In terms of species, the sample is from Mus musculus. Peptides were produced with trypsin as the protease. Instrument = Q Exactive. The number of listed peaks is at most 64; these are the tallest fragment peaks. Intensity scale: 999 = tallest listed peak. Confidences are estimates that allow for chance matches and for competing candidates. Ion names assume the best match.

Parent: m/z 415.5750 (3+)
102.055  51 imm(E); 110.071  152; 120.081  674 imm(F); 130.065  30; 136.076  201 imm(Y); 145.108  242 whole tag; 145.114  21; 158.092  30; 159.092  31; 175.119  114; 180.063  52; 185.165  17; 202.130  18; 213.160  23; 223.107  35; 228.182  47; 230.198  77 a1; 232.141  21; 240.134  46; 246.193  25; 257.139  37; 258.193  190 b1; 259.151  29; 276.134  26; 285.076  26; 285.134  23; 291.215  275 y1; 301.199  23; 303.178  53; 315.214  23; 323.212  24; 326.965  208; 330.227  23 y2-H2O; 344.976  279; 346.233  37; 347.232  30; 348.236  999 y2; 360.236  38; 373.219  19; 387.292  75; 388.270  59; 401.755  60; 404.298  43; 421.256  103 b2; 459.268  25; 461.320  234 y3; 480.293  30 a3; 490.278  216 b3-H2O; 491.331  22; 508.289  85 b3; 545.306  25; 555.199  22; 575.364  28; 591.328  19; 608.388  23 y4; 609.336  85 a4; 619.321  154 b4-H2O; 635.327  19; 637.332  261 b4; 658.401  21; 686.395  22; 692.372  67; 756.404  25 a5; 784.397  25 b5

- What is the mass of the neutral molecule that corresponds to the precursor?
  First m/z − 1.00728, then × 3: 1243.703 Da.

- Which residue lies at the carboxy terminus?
  It is lysine (K).

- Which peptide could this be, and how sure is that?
  #1 (itraq4)-LYSEFLGK(itraq4) [99%]

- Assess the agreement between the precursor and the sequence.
  Expected m/z 415.5758; deviation -2.0 ppm.

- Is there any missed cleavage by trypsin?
  Missed cleavages: none.

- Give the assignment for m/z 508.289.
  You are looking at b3 at m/z 508.289, which corresponds to the first 3 residues (LYS), charge 1+.